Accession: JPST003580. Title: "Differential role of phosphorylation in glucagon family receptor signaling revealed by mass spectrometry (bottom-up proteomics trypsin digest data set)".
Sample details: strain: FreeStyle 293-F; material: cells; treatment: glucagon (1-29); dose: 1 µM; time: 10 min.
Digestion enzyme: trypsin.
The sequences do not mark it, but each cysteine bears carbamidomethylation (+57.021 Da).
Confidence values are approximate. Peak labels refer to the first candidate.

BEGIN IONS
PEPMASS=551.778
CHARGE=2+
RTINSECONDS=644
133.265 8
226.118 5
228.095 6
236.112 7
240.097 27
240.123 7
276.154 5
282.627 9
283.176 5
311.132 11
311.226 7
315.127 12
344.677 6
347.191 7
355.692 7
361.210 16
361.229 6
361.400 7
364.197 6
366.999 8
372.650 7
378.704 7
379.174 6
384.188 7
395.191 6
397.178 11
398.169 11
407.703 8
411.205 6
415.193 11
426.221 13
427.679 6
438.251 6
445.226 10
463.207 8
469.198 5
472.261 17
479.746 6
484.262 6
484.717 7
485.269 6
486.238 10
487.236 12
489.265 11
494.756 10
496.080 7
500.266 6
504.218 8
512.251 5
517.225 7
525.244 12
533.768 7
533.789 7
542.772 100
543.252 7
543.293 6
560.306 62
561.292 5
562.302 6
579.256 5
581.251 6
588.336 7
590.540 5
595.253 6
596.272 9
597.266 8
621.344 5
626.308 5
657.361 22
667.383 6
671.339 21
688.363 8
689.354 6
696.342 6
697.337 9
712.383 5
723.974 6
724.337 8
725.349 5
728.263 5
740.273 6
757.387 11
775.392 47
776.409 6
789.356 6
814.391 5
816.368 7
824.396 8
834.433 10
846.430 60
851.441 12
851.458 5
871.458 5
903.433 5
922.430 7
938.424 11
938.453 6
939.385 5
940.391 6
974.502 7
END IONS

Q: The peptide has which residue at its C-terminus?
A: K, that is, lysine.

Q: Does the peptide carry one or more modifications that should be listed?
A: Nope.

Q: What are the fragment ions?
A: 361.210 [y3]; 489.265 [y4]; 560.306 [y5]; 688.363 [y6]; 775.392 [y7]; 846.430 [y8]; 974.502 [y9]; 415.193 [b4]; 543.252 [b5]; 671.339 [y6-17]; 757.387 [y7-18]; 240.097 [b2-17]; 311.132 [b3-17]; 397.178 [b4-18]; 398.169 [b4-17]; 525.244 [b5-18]; 596.272 [b6-18]; 597.266 [b6-17]; 724.337 [b7-18]; 824.396 [b8-17]; 938.424 [b9-18]; 542.772 [p-18^2+]

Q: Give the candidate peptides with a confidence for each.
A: QQASQAQVDK
Confidence: 99%
Could also be: nothing close

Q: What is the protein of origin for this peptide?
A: Importin subunit beta-1 (KPNB1, Q14974), residues 740 to 749.

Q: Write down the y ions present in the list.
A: y3, y4, y5, y6, y7, y8 and y9.